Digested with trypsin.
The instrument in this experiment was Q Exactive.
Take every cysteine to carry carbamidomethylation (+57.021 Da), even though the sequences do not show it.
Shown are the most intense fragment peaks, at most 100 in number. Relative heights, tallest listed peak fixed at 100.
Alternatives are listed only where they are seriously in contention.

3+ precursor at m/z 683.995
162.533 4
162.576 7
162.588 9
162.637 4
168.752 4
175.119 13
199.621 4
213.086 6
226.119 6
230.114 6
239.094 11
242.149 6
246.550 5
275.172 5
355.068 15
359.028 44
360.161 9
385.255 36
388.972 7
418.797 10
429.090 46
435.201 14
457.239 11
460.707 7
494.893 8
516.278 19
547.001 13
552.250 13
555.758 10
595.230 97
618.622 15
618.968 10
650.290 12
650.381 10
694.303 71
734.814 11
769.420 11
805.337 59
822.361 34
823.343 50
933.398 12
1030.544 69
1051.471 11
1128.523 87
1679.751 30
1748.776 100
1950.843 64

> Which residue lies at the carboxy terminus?
Lysine (K)

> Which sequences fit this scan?
NKDVLQAETTQQVCCQK
Confidence in the match: secure, 99%

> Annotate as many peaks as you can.
275.172 y2
435.201 y3
595.230 y4
694.303 y5
822.361 y6
1051.471 y8
457.239 b4
769.420 b7
805.337 y6-NH3
933.398 y7-NH3
226.119 b2-NH3

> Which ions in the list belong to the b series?
b4 and b7.

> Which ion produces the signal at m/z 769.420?
The peak at m/z 769.420 is b7: the first 7 residues (NKDVLQA), charge 1+.

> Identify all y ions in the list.
y2, y3, y4, y5, y6 and y8.